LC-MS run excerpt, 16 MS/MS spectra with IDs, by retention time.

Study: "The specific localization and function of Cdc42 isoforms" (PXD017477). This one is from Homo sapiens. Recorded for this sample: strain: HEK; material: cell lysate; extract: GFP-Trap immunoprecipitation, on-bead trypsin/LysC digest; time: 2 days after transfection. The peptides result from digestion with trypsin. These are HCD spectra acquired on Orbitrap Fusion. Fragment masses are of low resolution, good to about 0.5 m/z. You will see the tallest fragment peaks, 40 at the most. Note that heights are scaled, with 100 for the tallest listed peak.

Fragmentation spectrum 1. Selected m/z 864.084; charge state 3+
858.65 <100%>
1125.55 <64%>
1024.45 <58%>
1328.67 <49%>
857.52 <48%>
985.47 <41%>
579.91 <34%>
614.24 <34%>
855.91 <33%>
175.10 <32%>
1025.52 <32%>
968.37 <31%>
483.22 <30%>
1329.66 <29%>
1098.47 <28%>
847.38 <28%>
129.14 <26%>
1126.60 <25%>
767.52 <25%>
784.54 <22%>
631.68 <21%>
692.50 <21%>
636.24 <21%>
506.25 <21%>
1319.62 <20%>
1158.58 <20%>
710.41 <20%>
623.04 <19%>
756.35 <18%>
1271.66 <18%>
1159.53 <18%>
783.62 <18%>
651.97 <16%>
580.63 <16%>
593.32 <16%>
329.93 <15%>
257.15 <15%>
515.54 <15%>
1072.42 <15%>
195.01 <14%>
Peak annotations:
y11 1125.55
y10 1024.45
b12 1328.67
b10++ 579.91
y1 175.10
y10 13C 1025.52
b12 13C 1329.66
y11 13C 1126.60
y7 767.52
y12++ 631.68
b11++ 636.24
b4 506.25
y13 1319.62
b10 1158.58
y6 710.41
y12-H2O++ 623.04
b11 1271.66
b10 13C 1159.53
y17+++ 593.32
y2-NH3 257.15
b9++ or y15-H2O+++ 515.54
Assignment: YRDAGLHCLELGHTGEAGPHAMVR, 90%
Measured neutral mass: 2589.230 Da

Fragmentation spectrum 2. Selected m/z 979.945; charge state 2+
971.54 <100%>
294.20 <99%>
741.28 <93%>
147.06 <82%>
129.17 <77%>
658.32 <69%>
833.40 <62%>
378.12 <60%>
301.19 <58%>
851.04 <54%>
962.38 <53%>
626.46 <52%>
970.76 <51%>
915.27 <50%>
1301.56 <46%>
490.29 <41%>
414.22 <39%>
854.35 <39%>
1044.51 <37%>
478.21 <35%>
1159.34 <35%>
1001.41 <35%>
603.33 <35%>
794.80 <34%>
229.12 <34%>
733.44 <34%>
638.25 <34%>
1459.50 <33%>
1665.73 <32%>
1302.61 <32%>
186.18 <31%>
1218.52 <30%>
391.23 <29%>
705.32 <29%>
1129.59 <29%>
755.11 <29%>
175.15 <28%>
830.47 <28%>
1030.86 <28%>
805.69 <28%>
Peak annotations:
y2 294.20
y6 741.28
y1 147.06
y1-H2O 129.17
b6 658.32
b15++ 833.40
b3 301.19
p-H2O++ 970.76
y11 1301.56
b4 414.22
y7 854.35
y8 1001.41
y5 638.25
b15 1665.73
y11 13C 1302.61
b2 186.18
b11 1218.52
y3-H2O 391.23
y9 1129.59
Assignment: GKDIEDGDKFICNDDFK, 90%
Measured neutral mass: 1957.875 Da

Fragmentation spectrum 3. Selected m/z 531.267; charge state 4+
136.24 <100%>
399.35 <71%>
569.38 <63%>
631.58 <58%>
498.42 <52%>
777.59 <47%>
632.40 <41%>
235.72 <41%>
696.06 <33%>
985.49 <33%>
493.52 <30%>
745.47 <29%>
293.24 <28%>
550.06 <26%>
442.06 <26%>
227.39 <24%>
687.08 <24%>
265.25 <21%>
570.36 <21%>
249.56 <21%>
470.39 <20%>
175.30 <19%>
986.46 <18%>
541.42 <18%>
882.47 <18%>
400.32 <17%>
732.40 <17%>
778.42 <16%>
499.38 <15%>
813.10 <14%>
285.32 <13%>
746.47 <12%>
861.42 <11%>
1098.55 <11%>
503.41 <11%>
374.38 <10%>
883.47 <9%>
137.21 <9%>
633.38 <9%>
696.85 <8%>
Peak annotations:
Imm-Y 136.24
b3 399.35
b5 or b9++ 569.38
y10++ 631.58
b4 498.42
y12++ 777.59
y11++ 696.06
y8 985.49
y8++ 493.52
y6 745.47
y9++ 550.06
y7++ 442.06
y11-H2O++ 687.08
a4 470.39
y1 175.30
y8 13C 986.46
y7 882.47
b3 13C 400.32
b6 732.40
b4 13C 499.38
y13++ 813.10
b2 or b5++ 285.32
y6 13C 746.47
b7 861.42
y9 1098.55
y4 503.41
y3 374.38
y7 13C 883.47
Assignment: RQNVAYEYLCHLEEAKR, 90%
Measured neutral mass: 2121.039 Da

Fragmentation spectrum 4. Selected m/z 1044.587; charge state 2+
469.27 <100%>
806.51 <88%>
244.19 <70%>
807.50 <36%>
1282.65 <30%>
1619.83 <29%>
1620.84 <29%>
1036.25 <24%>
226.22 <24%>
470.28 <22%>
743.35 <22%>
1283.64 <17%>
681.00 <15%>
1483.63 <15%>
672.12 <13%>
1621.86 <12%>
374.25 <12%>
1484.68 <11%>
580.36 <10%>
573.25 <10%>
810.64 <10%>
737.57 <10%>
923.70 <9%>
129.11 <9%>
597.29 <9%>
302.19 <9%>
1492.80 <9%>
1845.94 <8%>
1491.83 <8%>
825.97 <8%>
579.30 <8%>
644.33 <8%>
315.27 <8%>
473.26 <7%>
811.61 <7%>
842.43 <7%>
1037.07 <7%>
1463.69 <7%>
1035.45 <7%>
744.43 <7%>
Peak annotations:
y5 469.27
b7 806.51
y2 244.19
b7 13C 807.50
y13 1282.65
b15 1619.83
b15 13C 1620.84
a2 or y2-H2O 226.22
y5 13C 470.28
y13 13C 1283.64
b13-H2O++ 681.00
y6-NH3 580.36
b15++ 810.64
b14-H2O++ 737.57
a1 or y1-H2O 129.11
y6 597.29
b14 13C 1492.80
b14 1491.83
y6-H2O 579.30
y3 315.27
a14 1463.69
p-H2O++ 1035.45
Assignment: RPKPLVDPACITSIQPGAPK, 90%
Measured neutral mass: 2087.159 Da

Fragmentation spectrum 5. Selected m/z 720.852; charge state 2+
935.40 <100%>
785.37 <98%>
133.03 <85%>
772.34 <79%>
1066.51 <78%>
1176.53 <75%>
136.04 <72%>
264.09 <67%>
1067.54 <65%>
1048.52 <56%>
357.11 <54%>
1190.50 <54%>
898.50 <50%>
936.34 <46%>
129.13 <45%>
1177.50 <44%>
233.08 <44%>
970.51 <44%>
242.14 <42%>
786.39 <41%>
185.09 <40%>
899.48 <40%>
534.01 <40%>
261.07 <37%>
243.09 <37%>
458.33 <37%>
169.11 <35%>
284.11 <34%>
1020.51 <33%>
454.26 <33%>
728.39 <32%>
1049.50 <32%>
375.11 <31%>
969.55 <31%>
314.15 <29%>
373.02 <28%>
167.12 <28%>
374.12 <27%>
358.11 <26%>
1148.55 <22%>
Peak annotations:
y7 785.37
y10 1066.51
y10 13C 1067.54
b3-H2O 357.11
y8 898.50
y1-H2O 129.13
a2 233.08
y7 13C 786.39
y10++ 534.01
b2 261.07
y2 284.11
y6 728.39
b3 375.11
y9 969.55
Assignment: EMNPALGIDCLHK, 90%
Measured neutral mass: 1439.689 Da

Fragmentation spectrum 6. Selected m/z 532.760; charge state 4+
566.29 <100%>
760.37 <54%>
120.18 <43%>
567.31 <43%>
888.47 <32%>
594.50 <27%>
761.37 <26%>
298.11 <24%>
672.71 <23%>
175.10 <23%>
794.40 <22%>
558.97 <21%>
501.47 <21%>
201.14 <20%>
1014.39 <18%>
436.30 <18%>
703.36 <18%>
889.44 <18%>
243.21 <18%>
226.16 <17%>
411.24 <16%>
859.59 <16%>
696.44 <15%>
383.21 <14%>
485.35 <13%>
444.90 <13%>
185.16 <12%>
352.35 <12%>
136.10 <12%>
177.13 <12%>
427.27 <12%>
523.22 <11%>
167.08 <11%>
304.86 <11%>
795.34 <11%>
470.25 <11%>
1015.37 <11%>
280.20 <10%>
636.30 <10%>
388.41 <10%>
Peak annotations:
y4 566.29
y6 760.37
Imm-F 120.18
y4 13C 567.31
y7 888.47
y10++ 594.50
y6 13C 761.37
y1 175.10
b8 794.40
y9++ 558.97
y8++ 501.47
y5 703.36
y7 13C 889.44
b4 411.24
y15++ 859.59
y12++ 696.44
a4 383.21
y7++ 444.90
y5++ 352.35
b8 13C 795.34
b6 636.30
Assignment: LGCHPQTGFADIQGHPFFR, 90%
Measured neutral mass: 2127.011 Da

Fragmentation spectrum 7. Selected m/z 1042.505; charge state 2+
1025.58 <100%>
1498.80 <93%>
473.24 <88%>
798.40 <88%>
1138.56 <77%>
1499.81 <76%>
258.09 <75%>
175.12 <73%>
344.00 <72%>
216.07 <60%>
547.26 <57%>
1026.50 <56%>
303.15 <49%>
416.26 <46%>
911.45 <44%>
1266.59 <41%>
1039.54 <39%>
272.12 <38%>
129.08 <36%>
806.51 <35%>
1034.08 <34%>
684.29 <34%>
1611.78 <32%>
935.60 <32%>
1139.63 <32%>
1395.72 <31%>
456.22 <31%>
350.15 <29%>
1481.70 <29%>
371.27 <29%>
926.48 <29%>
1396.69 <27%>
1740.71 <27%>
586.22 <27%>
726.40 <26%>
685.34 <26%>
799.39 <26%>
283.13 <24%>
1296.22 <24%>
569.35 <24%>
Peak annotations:
y8 1025.58
y12 1498.80
b4 473.24
y6 798.40
y9 1138.56
y12 13C 1499.81
y1 175.12
b3 344.00
b2 216.07
y4 547.26
y8 13C 1026.50
y2 303.15
y3 416.26
y7 911.45
y10 1266.59
y13++ 806.51
y5 684.29
y13 1611.78
y9 13C 1139.63
y11 1395.72
b4-NH3 456.22
y12-NH3 1481.70
y11 13C 1396.69
y14 1740.71
b5 586.22
y6 13C 799.39
b5-NH3 569.35
Assignment: SQQEICEQLNINHMIQR, 90%
Measured neutral mass: 2082.995 Da

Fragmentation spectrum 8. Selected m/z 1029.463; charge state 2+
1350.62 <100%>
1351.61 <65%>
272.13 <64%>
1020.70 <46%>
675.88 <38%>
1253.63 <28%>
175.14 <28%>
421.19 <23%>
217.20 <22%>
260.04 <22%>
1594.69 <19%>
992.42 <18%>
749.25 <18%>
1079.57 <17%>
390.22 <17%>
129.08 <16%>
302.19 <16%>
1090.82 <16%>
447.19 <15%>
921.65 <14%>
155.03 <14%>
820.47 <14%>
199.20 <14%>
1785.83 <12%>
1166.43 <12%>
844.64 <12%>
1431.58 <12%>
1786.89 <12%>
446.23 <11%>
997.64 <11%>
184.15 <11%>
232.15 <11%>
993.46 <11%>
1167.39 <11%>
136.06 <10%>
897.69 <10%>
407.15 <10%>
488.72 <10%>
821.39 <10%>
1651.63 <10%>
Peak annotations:
y14 1350.62
y14 13C 1351.61
y2-NH3 272.13
p-H2O++ 1020.70
y14++ 675.88
y13 1253.63
y1 175.14
b2 260.04
y16 1594.69
y10 992.42
y7 749.25
y11 1079.57
y3 or b3-NH3 390.22
b4-NH3 447.19
y9 921.65
y8 820.47
y12 1166.43
b4-H2O 446.23
a2 232.15
y10 13C 993.46
y12 13C 1167.39
b3 407.15
y17 or b17-NH3 1651.63
Assignment: QMFGPFPSSSATAACNATNR, 90%
Measured neutral mass: 2056.911 Da

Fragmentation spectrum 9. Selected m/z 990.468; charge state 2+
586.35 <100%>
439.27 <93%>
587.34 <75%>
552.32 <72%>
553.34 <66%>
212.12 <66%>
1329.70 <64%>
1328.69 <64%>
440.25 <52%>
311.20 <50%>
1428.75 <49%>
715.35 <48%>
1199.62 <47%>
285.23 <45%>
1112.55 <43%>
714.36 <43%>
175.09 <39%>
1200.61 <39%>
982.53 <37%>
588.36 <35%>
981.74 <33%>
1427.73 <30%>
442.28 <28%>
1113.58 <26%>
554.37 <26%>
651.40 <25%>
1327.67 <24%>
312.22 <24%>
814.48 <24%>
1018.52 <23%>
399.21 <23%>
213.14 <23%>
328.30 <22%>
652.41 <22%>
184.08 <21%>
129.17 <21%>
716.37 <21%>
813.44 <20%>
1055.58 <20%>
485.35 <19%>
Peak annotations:
b5-NH3 715.35
b2 285.23
b5-H2O 714.36
y1 175.09
p-H2O++ 981.74
y4 442.28
y8 1018.52
b3 399.21
y3-NH3 328.30
b5-NH3 13C 716.37
Assignment: FHNWFDDRAWYPLGR, 90%
Modified residues: none
Elemental formula: C95H122N26O22
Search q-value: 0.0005
Measured neutral mass: 1978.921 Da
Stretches of unproven order: F1-H2, W4-D7, R8-Y11, P12-G14

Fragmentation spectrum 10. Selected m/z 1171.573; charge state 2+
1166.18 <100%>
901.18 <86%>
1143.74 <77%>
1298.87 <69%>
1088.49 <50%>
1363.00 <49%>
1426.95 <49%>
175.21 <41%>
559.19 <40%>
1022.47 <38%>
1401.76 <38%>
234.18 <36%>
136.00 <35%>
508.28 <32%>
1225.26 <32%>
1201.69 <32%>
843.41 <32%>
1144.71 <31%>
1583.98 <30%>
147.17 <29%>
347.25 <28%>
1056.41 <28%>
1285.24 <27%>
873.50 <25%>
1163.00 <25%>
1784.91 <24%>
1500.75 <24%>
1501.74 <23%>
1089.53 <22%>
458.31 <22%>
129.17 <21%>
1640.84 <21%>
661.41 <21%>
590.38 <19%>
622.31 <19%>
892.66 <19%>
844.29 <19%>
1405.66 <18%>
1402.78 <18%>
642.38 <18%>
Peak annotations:
y9 1088.49
y1 175.21
b5 559.19
y12 1401.76
Imm-Y 136.00
y4 508.28
y10 1201.69
y13 1500.75
y13 13C 1501.74
y9 13C 1089.53
y5 622.31
y16++ 892.66
y12 13C 1402.78
Assignment: TPEQCPSVVSLLSESYNPHVR, 90%
Measured neutral mass: 2341.131 Da

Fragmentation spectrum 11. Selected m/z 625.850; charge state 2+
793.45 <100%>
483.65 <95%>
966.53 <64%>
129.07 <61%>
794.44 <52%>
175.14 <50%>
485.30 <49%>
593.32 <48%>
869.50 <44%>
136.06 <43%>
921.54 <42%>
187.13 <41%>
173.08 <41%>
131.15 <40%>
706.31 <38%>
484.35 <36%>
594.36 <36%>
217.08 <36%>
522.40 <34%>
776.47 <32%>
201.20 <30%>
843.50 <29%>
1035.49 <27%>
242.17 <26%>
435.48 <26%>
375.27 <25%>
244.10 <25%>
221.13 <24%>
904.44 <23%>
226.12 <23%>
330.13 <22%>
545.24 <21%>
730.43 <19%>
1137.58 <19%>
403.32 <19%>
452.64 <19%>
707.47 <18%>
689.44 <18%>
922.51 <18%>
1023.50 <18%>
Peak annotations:
y7 793.45
y7 13C 794.44
y1 175.14
y5 593.32
y8 921.54
y6 706.31
b2 217.08
y4 522.40
y3 375.27
y2-H2O 244.10
y8-NH3 904.44
b3 330.13
b5 545.24
y10 1137.58
y6 13C 707.47
y6-NH3 689.44
y8 13C 922.51
Assignment: LCLQSIAFISR, 90%
Measured neutral mass: 1249.685 Da

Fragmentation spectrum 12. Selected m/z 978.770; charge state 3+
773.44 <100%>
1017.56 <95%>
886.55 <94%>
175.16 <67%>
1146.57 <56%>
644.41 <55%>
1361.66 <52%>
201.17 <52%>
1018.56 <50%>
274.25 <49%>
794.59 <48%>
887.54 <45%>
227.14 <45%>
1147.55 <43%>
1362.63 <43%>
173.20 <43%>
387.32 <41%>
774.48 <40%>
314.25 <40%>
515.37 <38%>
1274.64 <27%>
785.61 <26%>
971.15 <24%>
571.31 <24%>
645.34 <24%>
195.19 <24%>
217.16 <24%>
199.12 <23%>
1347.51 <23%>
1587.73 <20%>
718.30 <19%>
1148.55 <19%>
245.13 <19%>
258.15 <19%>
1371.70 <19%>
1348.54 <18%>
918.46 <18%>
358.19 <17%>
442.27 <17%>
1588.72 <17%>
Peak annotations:
y6 773.44
y8 1017.56
y7 886.55
y1 175.16
y9 1146.57
y5 644.41
y11 1361.66
b2 201.17
y8 13C 1018.56
y2 274.25
y13++ 794.59
y7 13C 887.54
y9 13C 1147.55
y11 13C 1362.63
a2 173.20
y3 387.32
y6 13C 774.48
b3 314.25
y4 515.37
y10 1274.64
y13-H2O++ 785.61
y5 13C 645.34
b13 1347.51
y13 1587.73
b7 718.30
y4++ 258.15
b25-H2O++ 1371.70
b13 13C 1348.54
b9 918.46
y13 13C 1588.72
Assignment: SLLCGEDEAADENPESQEMLEEQLVR, 90%
Measured neutral mass: 2933.288 Da

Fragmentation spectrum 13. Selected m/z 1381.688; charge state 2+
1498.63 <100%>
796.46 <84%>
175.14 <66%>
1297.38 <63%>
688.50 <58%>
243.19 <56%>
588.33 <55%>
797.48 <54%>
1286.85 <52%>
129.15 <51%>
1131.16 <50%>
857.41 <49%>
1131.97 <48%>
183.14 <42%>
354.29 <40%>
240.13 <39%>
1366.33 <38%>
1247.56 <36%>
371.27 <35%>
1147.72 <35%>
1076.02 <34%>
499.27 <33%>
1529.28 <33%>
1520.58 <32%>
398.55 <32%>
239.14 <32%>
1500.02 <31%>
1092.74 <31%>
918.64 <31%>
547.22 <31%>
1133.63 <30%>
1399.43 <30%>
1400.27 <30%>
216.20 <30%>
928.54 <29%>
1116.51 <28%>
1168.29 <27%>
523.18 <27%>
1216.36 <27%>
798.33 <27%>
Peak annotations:
y1 175.14
y5 588.33
y8 857.41
b3-NH3 354.29
b2-H2O 240.13
y11 1247.56
b3 371.27
y14 1520.58
y10 1133.63
y10-NH3 1116.51
Assignment: EKITAQSIEELCAVNLYGPDAQVDR, 90%
Measured neutral mass: 2761.361 Da

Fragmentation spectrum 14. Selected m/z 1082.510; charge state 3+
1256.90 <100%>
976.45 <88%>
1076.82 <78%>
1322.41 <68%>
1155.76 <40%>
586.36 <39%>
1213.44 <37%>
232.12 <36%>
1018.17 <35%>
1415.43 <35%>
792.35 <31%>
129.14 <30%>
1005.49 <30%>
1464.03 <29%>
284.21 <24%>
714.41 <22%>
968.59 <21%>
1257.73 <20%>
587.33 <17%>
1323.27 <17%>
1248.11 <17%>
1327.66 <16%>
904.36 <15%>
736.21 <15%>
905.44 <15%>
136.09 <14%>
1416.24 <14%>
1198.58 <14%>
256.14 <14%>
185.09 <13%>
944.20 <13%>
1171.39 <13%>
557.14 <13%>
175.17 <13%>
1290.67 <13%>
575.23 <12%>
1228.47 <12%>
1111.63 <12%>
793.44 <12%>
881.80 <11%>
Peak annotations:
y21++ 1256.90
y24+++ or b16-H2O++ 976.45
p-H2O+++ 1076.82
y22++ 1322.41
y19++ 1155.76
y20++ 1213.44
y2 232.12
y17++ 1018.17
y23++ 1415.43
y7 792.35
y25+++ or b25+++ 1005.49
y24++ 1464.03
y16++ 968.59
y21-NH3++ or y21-H2O++ 1248.11
y15++ 904.36
Imm-Y 136.09
y23+++ 944.20
b19++ 1171.39
y1 175.17
a5 575.23
y7 13C 793.44
y22+++ 881.80
Assignment: ECSPWMSDFKVEFLRNELEIPGQYDGR, 90%
Measured neutral mass: 3244.508 Da

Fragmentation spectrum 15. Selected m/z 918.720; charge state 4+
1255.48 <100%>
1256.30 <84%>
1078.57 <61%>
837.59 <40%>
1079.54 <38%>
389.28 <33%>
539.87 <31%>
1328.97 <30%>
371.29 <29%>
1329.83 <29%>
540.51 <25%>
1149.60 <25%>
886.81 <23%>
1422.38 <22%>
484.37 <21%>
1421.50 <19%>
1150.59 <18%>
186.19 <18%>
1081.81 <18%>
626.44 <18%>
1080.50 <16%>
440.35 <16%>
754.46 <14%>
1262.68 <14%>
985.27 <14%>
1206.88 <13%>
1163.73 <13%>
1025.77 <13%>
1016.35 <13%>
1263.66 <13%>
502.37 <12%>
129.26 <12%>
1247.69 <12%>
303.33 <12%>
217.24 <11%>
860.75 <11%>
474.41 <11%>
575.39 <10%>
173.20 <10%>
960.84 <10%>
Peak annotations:
y22++ 1255.48
y9 1078.57
y22+++ 837.59
y9 13C 1079.54
b4 389.28
y9++ 539.87
y23++ 1328.97
b4-H2O 371.29
b5-H2O 484.37
y25++ 1421.50
y19++ 1081.81
y5 626.44
y4 440.35
y6 754.46
y21++ 1206.88
b5 502.37
y3 303.33
y15++ 860.75
a5 474.41
y10++ 575.39
b2 173.20
y17++ 960.84
Assignment: ATDTINSQGQFPSYLETVTKDILAPNLQWHAGR, 99%
Modified residues: none
Elemental formula: C163H251N45O52
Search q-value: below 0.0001
Measured neutral mass: 3670.851 Da
Stretches of unproven order: A1-T2, D3-T4, N6-Q8, G9-Q10, S13-Y14, L15-E16, T17-V18, T19-L23, P25-L27, A31-R33

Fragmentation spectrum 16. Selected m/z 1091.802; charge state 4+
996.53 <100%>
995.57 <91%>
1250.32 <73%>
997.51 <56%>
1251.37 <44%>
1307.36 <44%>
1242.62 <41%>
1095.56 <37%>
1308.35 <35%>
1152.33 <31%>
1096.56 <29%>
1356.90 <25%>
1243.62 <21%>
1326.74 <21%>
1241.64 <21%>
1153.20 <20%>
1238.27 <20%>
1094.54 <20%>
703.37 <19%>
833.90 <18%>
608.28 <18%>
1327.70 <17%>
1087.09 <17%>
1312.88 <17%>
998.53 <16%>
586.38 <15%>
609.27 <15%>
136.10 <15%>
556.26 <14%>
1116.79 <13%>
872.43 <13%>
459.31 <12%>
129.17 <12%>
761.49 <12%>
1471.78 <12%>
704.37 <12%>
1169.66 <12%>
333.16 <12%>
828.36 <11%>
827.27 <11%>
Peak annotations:
y17++ 995.57
y22++ 1250.32
y23++ 1307.36
y10-H2O 1095.56
y20++ 1152.33
y10-H2O 13C 1096.56
y24++ 1356.90
b5 703.37
y22+++ 833.90
Imm-Y 136.10
b4 or y5-NH3 556.26
y19++ 1116.79
b2++ 129.17
b12++ 761.49
b13++ 827.27
Assignment: KQLWFPSNYVEEMVNPVALEPEREHLDENSPLGDLLR, 90%
Modified residues: none
Elemental formula: C195H299N51O61S
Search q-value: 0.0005
Measured neutral mass: 4363.179 Da
Stretches of unproven order: K1-Q2, L3-F5, P6-E12, P16-V17, L19-E20, P21-R37